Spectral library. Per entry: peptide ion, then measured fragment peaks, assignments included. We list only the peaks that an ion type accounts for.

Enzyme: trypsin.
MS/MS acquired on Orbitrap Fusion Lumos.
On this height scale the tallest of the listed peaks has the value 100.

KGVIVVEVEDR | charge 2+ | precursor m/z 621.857
<peaks>
* 101.107   3 a1+
* 129.113   1 imm. R
* 158.092   2 y1-NH3+
* 168.113   3 b2-H2O+
* 169.097   3 b2-NH3+
* 175.119   22 y1+
* 185.164   3 int VI-CO
* 186.123   6 b2+
* 199.143   1 int VV
* 201.123   1 int VE-CO
* 213.160   3 int VI
* 229.118   2 int VE
* 240.170   1 b5-H2O++
* 257.197   6 a3+
* 267.180   7 b3-H2O+
* 268.163   6 b3-NH3+
* 270.181   6 int GVI
* 273.119   2 y2-NH3+
* 285.191   18 b3+
* 290.145   14 y2+
* 328.188   2 int VVE
* 369.249   3 int GVIV
* 370.282   15 a4+
* 380.266   1 b4-H2O+
* 381.249   2 b4-NH3+
* 398.275   19 b4+
* 402.160   1 y3-NH3+
* 419.188   2 y3+
* 469.348   10 a5+
* 497.344   12 b5+
* 518.256   13 y4+
* 629.288   2 y5-H2O+
* 647.297   19 y5+
* 725.451   2 b7+
* 729.337   2 y6-NH3+
* 746.366   56 y6+
* 824.524   2 b8+
* 845.434   78 y7+
* 953.558   3 b9+
* 958.517   59 y8+
* 1057.586   16 y9+
* 1068.593   2 b10+
* 1114.607   54 y10+
* 1242.701   100 prec+
</peaks>
Confidence: secure

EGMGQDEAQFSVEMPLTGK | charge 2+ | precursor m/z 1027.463
<peaks>
* 101.071   3 imm. Q
* 104.053   8 imm. M
* 129.102   6 y1-H2O+
* 130.086   2 y1-NH3+
* 147.112   5 y1+
* 169.061   4 b2-H2O+
* 183.075   1 int EA-H2O
* 183.148   5 int PL-CO
* 186.087   7 int GQ
* 186.123   3 y2-H2O+
* 187.071   6 b2+
* 187.108   2 y2-NH3+
* 189.069   2 int GM
* 200.103   2 int AQ
* 201.087   1 int EA
* 204.134   14 y2+
* 211.144   7 int PL
* 244.092   3 int QD
* 245.074   4 int DE
* 287.171   3 y3-H2O+
* 294.180   4 int PLT-H2O
* 300.104   25 b3-H2O+
* 305.181   35 y3+
* 312.191   10 int PLT
* 316.152   3 int SVE
* 318.111   2 b3+
* 357.122   10 b4-H2O+
* 369.214   2 int PLTG
* 373.136   2 int QDE
* 374.150   8 int GMGQ
* 418.264   5 y4+
* 430.156   3 int GQDE
* 432.154   3 int MGQD
* 443.233   2 int MPLT
* 444.170   3 int QDEA
* 463.218   3 int FSVE
* 485.177   13 b5-H2O+
* 497.308   12 y5-H2O+
* 503.191   2 b5+
* 515.318   100 y5+
* 600.204   15 b6-H2O+
* 618.221   3 b6+
* 628.349   3 y6-H2O+
* 646.361   26 y6+
* 729.250   7 b7-H2O+
* 730.239   2 b7-NH3+
* 747.254   2 b7+
* 757.389   5 y7-H2O+
* 775.400   17 y7+
* 800.286   6 b8-H2O+
* 818.297   2 b8+
* 874.470   9 y8+
* 928.341   2 b9-H2O+
* 946.361   3 b9+
* 961.498   20 y9+
* 1075.406   3 b10-H2O+
* 1108.574   20 y10+
* 1162.455   1 b11-H2O+
* 1218.619   2 y11-H2O+
* 1219.601   6 y11-NH3+
* 1236.622   8 y11+
* 1307.670   9 y12+
* 1436.706   3 y13+
* 1551.732   5 y14+
</peaks>
Confidence: secure

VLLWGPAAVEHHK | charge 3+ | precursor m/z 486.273
<peaks>
* 110.071   7 imm. H
* 127.087   5 int GP-CO
* 129.102   7 y1-H2O+
* 130.086   5 y1-NH3+
* 141.102   25 int PA-CO
* 147.112   8 y1+
* 155.081   5 int GP
* 159.091   21 imm. W
* 169.097   3 int PA
* 185.165   58 a2+
* 199.180   7 int LL-CO
* 213.159   36 b2+
* 226.118   4 int GPA
* 227.175   2 int LL
* 240.133   6 int PAA
* 244.107   3 int WG
* 266.161   7 y2-H2O+
* 272.175   18 int LW-CO
* 275.125   4 int HH
* 284.172   13 y2+
* 297.157   4 int GPAA
* 300.170   9 int LW
* 326.243   5 b3+
* 357.193   3 int LWG
* 366.174   2 int VEH
* 404.169   2 int EHH
* 421.229   14 y3+
* 437.214   3 int AVEH
* 470.275   2 int LLWG
* 532.264   4 y4-H2O+
* 550.272   13 y4+
* 557.280   2 y10-H2O++
* 569.340   2 b5+
* 605.305   5 int PAAVEH
* 631.329   2 y5-H2O+
* 649.343   14 y5+
* 702.367   2 y6-H2O+
* 720.377   23 y6+
* 773.399   2 y7-H2O+
* 791.412   21 y7+
* 870.460   6 y8-H2O+
* 888.467   59 y8+
* 927.471   13 y9-H2O+
* 945.488   100 y9+
* 1114.541   19 y10-NH3+
* 1131.567   22 y10+
* 1244.651   5 y11+
</peaks>
Confidence: secure